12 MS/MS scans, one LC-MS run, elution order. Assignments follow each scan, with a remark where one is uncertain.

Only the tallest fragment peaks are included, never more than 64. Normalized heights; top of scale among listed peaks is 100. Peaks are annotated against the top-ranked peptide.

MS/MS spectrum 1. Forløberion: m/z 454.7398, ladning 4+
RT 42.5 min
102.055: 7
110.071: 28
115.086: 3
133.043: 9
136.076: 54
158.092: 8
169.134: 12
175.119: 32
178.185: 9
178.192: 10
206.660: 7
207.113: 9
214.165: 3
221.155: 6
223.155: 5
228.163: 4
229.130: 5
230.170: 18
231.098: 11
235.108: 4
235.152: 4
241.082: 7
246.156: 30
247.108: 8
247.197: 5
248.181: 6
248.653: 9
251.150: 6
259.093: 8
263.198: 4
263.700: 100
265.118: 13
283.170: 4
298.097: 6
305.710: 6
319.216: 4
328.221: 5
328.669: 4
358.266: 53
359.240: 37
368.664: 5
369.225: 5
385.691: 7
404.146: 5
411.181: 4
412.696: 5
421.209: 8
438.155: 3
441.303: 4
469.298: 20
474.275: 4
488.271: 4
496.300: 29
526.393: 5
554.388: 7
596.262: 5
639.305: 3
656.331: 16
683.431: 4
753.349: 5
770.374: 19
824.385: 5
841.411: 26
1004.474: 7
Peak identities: 136.076: imm(Y) | 358.266: b1 | 359.240: y3 | 175.119: y1 | 246.156: y2 | 496.300: y4 | 110.071: imm(H) | 841.411: y7 | 770.374: y6 | 230.170: tag ion | 656.331: y5 | 231.098: internal EE-28 | 248.653: y4^2+ | 133.043: imm(C(cam)) | 207.113: internal YA-28 | 259.093: internal EE | 421.209: y7^2+ | 158.092: y1-17 | 554.388: b3 | 241.082: internal EE-18 | 1004.474: y8 | 385.691: y6^2+ | 102.055: imm(E) | 298.097: internal C[Carbamidomethyl]H | 251.150: internal HL | 824.385: y7-17 | 229.130: y2-17 | 753.349: y6-17 | 412.696: y7-17^2+ | 526.393: a3 | 223.155: internal HL-28 | 328.669: y5^2+ | 228.163: b2^2+ | 235.108: internal YA | 683.431: b4 | 488.271: b6^2+ | 411.181: internal C[Carbamidomethyl]HL | 639.305: y5-17
Best candidate: [TMT6plex]-KPVEEYANC[Carbamidomethyl]HLAR (0.98)
Modified residues: a TMT 6/10/11-plex tag on the N-terminus and carbamidomethylation on C9; Protein match: Serotransferrin (TF, P02787)

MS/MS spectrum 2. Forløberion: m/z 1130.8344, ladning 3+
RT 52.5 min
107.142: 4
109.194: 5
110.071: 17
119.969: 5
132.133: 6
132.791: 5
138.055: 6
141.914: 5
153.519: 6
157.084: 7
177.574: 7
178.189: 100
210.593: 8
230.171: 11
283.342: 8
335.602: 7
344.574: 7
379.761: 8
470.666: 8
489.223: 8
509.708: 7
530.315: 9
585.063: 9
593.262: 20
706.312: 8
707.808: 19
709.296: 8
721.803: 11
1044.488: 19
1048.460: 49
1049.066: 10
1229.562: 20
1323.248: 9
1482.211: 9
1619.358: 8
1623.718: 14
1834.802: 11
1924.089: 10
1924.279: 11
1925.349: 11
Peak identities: 1048.460: b9 | 1229.562: y12 | 593.262: b10^2+ | 1044.488: y9 | 110.071: imm(H) | 1623.718: y15 | 721.803: b12^2+ | 230.171: tag ion | 1834.802: y17 | 530.315: b4
Best candidate: [TMT6plex]-GSGVGEC[Carbamidomethyl]GDHPC[Carbamidomethyl]LPNPC[Carbamidomethyl]HGGAPC[Carbamidomethyl]QNLEAGR with an M+1 precursor (0.90)
Modified residues: a TMT 6/10/11-plex tag on the N-terminus, carbamidomethylation on C7, carbamidomethylation on C12, carbamidomethylation on C17 and carbamidomethylation on C23; Protein match: Agrin (AGRN, O00468)

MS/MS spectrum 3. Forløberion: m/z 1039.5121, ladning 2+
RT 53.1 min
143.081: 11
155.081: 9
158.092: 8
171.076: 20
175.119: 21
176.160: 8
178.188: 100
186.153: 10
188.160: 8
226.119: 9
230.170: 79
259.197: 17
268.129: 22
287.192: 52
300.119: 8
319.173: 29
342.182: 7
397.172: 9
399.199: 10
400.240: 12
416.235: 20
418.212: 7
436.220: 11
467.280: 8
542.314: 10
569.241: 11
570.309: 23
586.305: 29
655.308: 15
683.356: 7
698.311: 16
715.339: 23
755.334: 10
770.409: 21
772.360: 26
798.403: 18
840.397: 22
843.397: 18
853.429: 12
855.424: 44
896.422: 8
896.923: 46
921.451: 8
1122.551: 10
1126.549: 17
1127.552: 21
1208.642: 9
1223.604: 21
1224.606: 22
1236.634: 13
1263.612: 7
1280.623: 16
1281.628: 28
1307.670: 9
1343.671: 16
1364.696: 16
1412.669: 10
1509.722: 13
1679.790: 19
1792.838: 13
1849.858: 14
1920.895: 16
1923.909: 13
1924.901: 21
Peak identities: 230.170: tag ion | 287.192: b1 | 855.424: b7 | 319.173: y3 | 772.360: y8 | 570.309: b4 | 715.339: y7 | 1224.606: y13 isotope | 268.129: internal P[Oxidation]GP | 1223.604: y13 | 175.119: y1 | 1127.552: y12 isotope | 770.409: a6 | 843.397: y9 | 798.403: b6 | 1126.549: y12 | 259.197: a1 | 1280.623: y14 | 698.311: y7-17 | 400.240: b2 | 569.241: internal P[Oxidation]P[Oxidation]GPMG | 755.334: y8-17 | 1122.551: b10 | 542.314: a4 | 226.119: internal AGP | 397.172: internal PP[Oxidation]GE | 300.119: internal P[Oxidation]GE | 158.092: y1-17 | 896.422: y19^2+
Best candidate: [TMT6plex]-GP[Oxidation]P[Oxidation]GPMGPP[Oxidation]GLAGPP[Oxidation]GESGR (0.70); alternatively something else (0.30)

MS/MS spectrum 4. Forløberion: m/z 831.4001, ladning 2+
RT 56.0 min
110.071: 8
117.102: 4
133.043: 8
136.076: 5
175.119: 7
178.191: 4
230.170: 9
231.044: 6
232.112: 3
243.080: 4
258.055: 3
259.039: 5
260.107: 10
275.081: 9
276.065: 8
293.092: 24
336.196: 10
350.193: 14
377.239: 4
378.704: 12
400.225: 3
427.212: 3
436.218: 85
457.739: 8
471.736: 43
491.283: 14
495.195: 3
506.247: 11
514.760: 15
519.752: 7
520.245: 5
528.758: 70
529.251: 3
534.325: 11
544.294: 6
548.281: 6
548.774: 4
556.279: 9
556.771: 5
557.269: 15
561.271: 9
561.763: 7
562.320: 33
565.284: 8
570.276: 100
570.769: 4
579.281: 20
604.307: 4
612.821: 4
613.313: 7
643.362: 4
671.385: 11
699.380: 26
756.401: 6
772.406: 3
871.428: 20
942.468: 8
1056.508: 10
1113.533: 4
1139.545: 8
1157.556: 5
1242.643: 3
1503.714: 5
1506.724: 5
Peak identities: 570.276: b9-18^2+ | 436.218: b6^2+ | 528.758: b8^2+ | 471.736: b7^2+ | 562.320: b3 | 699.380: b4 | 293.092: y2 | 579.281: b9^2+ | 871.428: b6 | 491.283: b2 | 534.325: a3 | 671.385: a4 | 260.107: internal VC[Carbamidomethyl] | 1056.508: b8 | 275.081: y2-18 | 230.170: tag ion | 110.071: imm(H) | 942.468: b7 | 276.065: y2-17 | 1139.545: b9-18 | 133.043: imm(C(cam)) | 519.752: b8-18^2+ | 756.401: b5 | 1157.556: b9 | 520.245: b8-17^2+ | 570.769: b9-17^2+ | 377.239: b1 | 232.112: internal VC[Carbamidomethyl]-28 | 427.212: b6-18^2+
Best candidate: [TMT6plex]-FNAHGDANTIVC[Carbamidomethyl]N (0.99)
Modified residues: a TMT 6/10/11-plex tag on the N-terminus and carbamidomethylation on C12; Protein match: Galectin-1 (LGALS1, P09382)

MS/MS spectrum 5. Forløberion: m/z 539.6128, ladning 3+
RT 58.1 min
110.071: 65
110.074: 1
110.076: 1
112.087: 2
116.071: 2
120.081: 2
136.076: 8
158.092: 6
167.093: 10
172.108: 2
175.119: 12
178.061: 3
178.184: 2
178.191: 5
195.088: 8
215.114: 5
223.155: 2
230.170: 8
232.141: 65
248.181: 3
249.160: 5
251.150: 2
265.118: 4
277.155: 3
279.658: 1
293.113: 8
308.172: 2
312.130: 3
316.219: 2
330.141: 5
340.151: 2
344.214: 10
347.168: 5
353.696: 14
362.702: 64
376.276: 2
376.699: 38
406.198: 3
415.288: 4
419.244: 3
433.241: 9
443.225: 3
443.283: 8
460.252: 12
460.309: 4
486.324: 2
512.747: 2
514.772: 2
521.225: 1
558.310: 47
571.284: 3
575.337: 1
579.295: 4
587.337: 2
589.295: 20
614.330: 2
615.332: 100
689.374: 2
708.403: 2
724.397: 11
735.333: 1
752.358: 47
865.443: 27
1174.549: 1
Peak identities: 615.332: b4 | 110.071: imm(H) | 232.141: y2 | 752.358: y6 | 558.310: b3 | 376.699: b5^2+ | 865.443: y7 | 589.295: y5 | 175.119: y1 | 460.252: y4 | 344.214: b1 | 167.093: internal GH-28 | 433.241: b6^2+ | 230.170: tag ion | 136.076: imm(Y) | 293.113: internal YE | 443.283: b2 | 195.088: internal GH | 158.092: y1-17 | 330.141: y3-17 | 215.114: y2-17 | 347.168: y3 | 249.160: internal LY-28 | 415.288: a2 | 265.118: internal YE-28 | 579.295: b8^2+ | 571.284: y5-18 | 277.155: internal LY | 406.198: internal LYE | 443.225: y4-17 | 587.337: a4 | 514.772: b7^2+ | 112.087: imm(R-17) | 223.155: internal HL-28 | 308.172: internal GHL | 251.150: internal HL | 316.219: a1 | 735.333: y6-17 | 521.225: internal YELD | 1174.549: y10
Best candidate: [TMT6plex]-NVDGHLYELDGR (0.99)
Modified residues: a TMT 6/10/11-plex tag on the N-terminus; Protein match: Ubiquitin carboxyl-terminal hydrolase isozyme L1 (UCHL1, P09936)

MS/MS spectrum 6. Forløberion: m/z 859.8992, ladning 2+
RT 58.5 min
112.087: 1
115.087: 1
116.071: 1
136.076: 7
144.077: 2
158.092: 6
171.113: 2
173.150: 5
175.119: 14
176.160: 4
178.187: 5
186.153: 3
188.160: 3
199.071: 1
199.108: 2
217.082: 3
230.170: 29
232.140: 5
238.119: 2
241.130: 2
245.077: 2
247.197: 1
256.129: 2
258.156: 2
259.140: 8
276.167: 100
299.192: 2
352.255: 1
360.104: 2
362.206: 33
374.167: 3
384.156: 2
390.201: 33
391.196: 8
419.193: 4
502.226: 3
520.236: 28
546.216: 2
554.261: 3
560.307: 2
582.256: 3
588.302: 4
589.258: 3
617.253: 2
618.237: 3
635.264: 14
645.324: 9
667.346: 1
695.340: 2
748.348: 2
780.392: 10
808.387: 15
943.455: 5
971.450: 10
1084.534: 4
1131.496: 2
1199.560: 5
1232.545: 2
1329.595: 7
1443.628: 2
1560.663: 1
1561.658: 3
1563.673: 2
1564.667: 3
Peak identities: 276.167: y2 | 390.201: b1 | 362.206: a1 | 230.170: tag ion | 520.236: y4 | 808.387: b5 | 175.119: y1 | 635.264: y5 | 780.392: a5 | 971.450: b6 | 645.324: b4 | 391.196: y3 | 259.140: y2-17 | 136.076: imm(Y) | 1329.595: y11 | 158.092: y1-17 | 1199.560: b8 | 943.455: a6 | 588.302: b3 | 419.193: internal PTGY | 1084.534: b7 | 618.237: y5-17 | 582.256: internal PTGYY | 374.167: y3-17 | 502.226: y4-18 | 217.082: internal DT | 1443.628: b10 | 1131.496: y9 | 258.156: y2-18 | 256.129: internal PTG | 560.307: a3 | 199.108: internal PT | 384.156: internal GYY | 171.113: internal PT-28 | 238.119: internal PTG-18 | 617.253: y5-18 | 360.104: internal N[Deamidated]ED | 245.077: internal N[Deamidated]E | 1232.545: y10 | 748.348: y6 | 695.340: internal PTGYYL | 112.087: imm(R-17) | 199.071: internal DT-18
Best candidate: [TMT6plex]-C[Carbamidomethyl]PTGYYLN[Deamidated]EDTR (0.99)
Modified residues: a TMT 6/10/11-plex tag on the N-terminus, carbamidomethylation on C1 and deamidation on N8; Protein match: Fibrillin-1 (FBN1, P35555)

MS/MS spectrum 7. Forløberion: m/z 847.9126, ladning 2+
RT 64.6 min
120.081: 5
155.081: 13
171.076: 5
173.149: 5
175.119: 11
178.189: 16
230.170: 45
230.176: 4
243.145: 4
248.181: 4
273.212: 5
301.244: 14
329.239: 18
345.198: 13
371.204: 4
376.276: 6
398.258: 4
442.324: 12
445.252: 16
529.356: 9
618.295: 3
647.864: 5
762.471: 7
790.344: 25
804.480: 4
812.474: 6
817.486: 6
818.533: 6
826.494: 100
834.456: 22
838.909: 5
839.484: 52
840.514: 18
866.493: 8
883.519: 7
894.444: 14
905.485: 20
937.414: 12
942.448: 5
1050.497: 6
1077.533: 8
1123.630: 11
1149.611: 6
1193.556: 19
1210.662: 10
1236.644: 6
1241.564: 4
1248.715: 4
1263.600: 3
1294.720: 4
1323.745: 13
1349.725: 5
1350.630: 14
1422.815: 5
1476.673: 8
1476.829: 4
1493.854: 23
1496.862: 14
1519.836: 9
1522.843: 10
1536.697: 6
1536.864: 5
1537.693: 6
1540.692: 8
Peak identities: 230.170: tag ion | 790.344: b6 | 905.485: y9 | 445.252: y5 | 1350.630: y14 | 345.198: b1 | 937.414: b7 | 175.119: y1 | 1077.533: y11 | 1050.497: b8 | 838.909: precursor-18^2+ | 120.081: imm(F) | 371.204: y4-17 | 1263.600: y13 | 618.295: b4
Best candidate: [TMT6plex]-DSGEGDFLAEGGGVR (0.99)
Modified residues: a TMT 6/10/11-plex tag on the N-terminus; Protein match: Fibrinogen alpha chain (FGA, P02671)

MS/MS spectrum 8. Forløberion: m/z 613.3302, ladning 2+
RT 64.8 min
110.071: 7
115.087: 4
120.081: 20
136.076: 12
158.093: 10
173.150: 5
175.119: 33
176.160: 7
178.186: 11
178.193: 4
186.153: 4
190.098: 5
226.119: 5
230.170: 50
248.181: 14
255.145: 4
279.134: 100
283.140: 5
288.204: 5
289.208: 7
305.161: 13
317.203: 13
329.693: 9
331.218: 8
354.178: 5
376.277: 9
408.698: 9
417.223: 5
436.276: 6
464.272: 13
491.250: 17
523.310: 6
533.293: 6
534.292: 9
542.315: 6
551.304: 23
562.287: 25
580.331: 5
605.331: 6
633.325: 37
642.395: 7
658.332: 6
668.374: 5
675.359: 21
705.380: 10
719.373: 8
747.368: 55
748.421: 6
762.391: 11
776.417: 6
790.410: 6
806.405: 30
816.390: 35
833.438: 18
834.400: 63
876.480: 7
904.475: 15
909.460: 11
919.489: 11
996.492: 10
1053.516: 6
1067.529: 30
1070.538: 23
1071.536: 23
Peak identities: 230.170: tag ion | 175.119: y1 | 551.304: b3 | 675.359: y7 | 120.081: imm(F) | 833.438: b7 | 904.475: b8 | 305.161: y2-17 | 317.203: b1 | 464.272: b2 | 909.460: y9 | 762.391: y8 | 705.380: b5 | 158.093: y1-17 | 289.208: a1 | 876.480: a8 | 533.293: b3-18 | 658.332: y7-17 | 776.417: b6 | 523.310: a3 | 748.421: a6 | 436.276: a2 | 226.119: internal PGA | 283.140: internal PGAG | 354.178: internal PGAGA
Best candidate: [TMT6plex]-SFSPGAGAFR (0.99)
Modified residues: a TMT 6/10/11-plex tag on the N-terminus; Protein match: DnaJ homolog subfamily B member 2 (DNAJB2, P25686)

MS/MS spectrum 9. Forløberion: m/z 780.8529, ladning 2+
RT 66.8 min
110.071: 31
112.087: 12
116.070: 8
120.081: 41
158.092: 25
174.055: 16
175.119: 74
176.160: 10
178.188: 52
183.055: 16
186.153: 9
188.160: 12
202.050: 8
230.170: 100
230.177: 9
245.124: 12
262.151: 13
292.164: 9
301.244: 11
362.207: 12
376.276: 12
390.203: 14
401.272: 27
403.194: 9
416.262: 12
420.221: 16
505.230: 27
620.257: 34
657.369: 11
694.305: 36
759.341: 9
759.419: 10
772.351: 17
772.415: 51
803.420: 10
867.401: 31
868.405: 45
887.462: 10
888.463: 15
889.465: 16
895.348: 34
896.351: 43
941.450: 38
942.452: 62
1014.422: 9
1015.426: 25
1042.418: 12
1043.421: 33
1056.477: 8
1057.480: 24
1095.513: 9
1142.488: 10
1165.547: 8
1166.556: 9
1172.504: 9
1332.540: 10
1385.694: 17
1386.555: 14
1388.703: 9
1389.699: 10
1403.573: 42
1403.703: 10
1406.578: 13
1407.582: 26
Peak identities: 230.170: tag ion | 175.119: y1 | 120.081: imm(F) | 941.450: y8 | 620.257: b3 | 895.348: b5 | 867.401: y7-17 | 505.230: b2 | 158.092: y1-17 | 420.221: y4 | 390.203: b1 | 262.151: y2 | 362.207: a1 | 112.087: imm(R-17) | 245.124: y2-17 | 1042.418: b6 | 403.194: y4-17 | 1014.422: a6 | 1056.477: y9
Best candidate: [TMT6plex]-C[Carbamidomethyl]DDGW[Dioxidation]FVGTSR (0.90)
Modified residues: a TMT 6/10/11-plex tag on the N-terminus, carbamidomethylation on C1 and dioxidation on W5

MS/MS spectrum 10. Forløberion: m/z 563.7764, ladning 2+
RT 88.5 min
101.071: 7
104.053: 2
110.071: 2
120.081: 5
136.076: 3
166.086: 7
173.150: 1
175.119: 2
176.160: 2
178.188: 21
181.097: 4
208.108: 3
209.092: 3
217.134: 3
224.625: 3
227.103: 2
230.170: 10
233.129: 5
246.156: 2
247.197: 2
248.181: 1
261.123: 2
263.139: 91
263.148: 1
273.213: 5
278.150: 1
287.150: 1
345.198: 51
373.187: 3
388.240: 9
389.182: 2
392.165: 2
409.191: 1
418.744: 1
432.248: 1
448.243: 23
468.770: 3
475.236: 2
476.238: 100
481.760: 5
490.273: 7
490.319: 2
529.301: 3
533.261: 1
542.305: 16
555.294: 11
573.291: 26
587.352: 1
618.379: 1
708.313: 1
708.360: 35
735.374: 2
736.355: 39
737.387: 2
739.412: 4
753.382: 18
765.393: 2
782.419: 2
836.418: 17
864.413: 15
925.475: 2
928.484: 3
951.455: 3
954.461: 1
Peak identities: 476.238: b2 | 263.139: y2 | 345.198: b1 | 736.355: b4 | 708.360: a4 | 573.291: b3 | 448.243: a2 | 836.418: a5 | 864.413: b5 | 230.170: tag ion | 166.086: y1 | 101.071: imm(Q) | 233.129: internal PY-28 | 120.081: imm(F) | 373.187: y3-18 | 136.076: imm(Y) | 261.123: internal PY | 392.165: internal MPY | 389.182: internal PYQ | 104.053: imm(M)
Best candidate: [TMT6plex]-DMPYQPF (0.98)
Modified residues: a TMT 6/10/11-plex tag on the N-terminus; Protein match: Eukaryotic translation initiation factor 3 subunit D (EIF3D, O15371)

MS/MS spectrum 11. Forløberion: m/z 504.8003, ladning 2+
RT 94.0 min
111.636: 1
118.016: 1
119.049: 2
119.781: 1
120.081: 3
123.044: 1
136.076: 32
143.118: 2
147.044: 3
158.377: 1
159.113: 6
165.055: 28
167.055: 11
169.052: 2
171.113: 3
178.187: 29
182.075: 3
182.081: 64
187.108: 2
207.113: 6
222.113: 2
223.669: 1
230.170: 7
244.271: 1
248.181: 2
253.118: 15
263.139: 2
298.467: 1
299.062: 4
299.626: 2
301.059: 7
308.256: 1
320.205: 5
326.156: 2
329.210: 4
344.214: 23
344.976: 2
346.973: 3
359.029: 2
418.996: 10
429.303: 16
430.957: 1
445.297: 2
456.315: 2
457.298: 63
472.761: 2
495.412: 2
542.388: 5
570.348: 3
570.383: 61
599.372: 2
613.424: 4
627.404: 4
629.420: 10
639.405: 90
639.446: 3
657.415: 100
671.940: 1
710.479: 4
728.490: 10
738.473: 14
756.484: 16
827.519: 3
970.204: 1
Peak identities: 657.415: b4 | 639.405: b4-18 | 182.081: y1 | 457.298: b2 | 570.383: b3 | 136.076: imm(Y) | 344.214: b1 | 429.303: a2 | 756.484: b5 | 253.118: y2 | 738.473: b5-18 | 728.490: a5 | 629.420: a4 | 230.170: tag ion | 159.113: internal SV-28 | 542.388: a3 | 827.519: b6 | 171.113: internal VA | 143.118: internal VA-28 | 187.108: internal SV
Best candidate: [TMT6plex]-NLLSVAY (0.99)
Modified residues: a TMT 6/10/11-plex tag on the N-terminus

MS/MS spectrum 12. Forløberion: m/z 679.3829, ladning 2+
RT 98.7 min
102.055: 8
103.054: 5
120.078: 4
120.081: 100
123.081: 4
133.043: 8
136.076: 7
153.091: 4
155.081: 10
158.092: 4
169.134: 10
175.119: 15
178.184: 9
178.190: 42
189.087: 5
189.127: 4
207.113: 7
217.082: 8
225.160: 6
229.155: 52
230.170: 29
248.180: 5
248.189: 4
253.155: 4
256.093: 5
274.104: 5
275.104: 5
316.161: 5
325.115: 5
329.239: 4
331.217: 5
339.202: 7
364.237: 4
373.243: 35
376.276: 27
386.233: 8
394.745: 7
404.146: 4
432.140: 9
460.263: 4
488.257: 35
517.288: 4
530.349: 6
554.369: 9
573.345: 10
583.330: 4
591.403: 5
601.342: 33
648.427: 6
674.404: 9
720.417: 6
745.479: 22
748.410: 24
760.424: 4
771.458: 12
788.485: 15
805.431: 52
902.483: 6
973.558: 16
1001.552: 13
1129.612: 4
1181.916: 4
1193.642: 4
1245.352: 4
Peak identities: 120.081: imm(F) | 229.155: y2 | 805.431: b5 | 488.257: b2 | 601.342: b3 | 230.170: tag ion | 748.410: b4 | 973.558: a7 | 1001.552: b7 | 573.345: a3 | 155.081: internal GP | 102.055: imm(E) | 339.202: y3-18 | 902.483: b6 | 720.417: a4 | 331.217: a1 | 1129.612: b8 | 583.330: b3-18 | 460.263: a2
Best candidate: [TMT6plex]-EEIFGPVQPI (0.95)
Modified residues: a TMT 6/10/11-plex tag on the N-terminus

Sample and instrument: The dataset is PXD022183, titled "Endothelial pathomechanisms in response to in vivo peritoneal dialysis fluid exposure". The sample was taken from Homo sapiens. Enzyme: trypsin. How were the spectra acquired? On Q Exactive, using HCD.